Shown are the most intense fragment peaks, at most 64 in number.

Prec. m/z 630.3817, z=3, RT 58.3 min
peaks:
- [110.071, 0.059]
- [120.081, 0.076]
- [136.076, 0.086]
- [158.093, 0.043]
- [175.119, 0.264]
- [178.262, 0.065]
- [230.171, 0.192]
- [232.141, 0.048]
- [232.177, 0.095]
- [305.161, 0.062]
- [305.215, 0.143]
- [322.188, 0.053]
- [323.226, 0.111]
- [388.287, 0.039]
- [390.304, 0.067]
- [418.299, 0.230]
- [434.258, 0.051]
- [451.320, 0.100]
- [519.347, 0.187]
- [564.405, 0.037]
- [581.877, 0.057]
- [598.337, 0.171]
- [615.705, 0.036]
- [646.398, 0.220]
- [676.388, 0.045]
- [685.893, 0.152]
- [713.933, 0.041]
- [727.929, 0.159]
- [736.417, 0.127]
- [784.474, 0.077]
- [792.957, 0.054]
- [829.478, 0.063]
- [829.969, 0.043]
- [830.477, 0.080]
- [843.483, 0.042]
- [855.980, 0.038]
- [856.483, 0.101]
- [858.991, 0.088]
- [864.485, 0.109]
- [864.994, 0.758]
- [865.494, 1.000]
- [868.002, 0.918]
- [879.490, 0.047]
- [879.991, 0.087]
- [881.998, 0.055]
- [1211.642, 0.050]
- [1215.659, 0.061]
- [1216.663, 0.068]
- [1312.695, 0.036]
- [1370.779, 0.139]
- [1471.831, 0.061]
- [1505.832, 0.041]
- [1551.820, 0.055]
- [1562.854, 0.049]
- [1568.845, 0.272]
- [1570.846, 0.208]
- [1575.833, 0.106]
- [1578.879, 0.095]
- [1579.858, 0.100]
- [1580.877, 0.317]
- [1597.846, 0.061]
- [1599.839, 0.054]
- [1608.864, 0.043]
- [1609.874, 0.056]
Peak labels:
175.119	y1 +R
322.188	y2 +F
598.337	y4 +YI
1370.779	y8
685.893	y8^2
1471.831	y9 +T
736.417	y9^2
418.299	b1 +(tmtpro)-L
519.347	b2 +T
581.877	b5^2 +PNK(tmtpro)
646.398	b6^2 +E
727.929	b7^2 +Y
784.474	b8^2 +I
158.093	y1-17
305.161	y2-17
390.304	a1
120.081	imm F
136.076	imm Y
305.215	intact tag
Best match: (tmtpro)-LTPNK(tmtpro)EYIFR
Probability correct: 90%
Mods: a TMTpro tag on the N-terminus and a TMTpro tag on K5
Chemical formula: C76[13C]14H143N17[15N]4O22
Explained intensity: 28%
From protein: Titin (Ttn, A2ASS6)
Protein positions: 15636-15645
Taxon: Mus musculus

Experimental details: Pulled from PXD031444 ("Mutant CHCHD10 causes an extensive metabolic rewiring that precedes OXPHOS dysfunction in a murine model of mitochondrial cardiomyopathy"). The sample was prepared from Mus musculus. Sample conditions: material: heart. For digestion, trypsin was used. Fragment spectra were generated by HCD and measured on Orbitrap Fusion Lumos.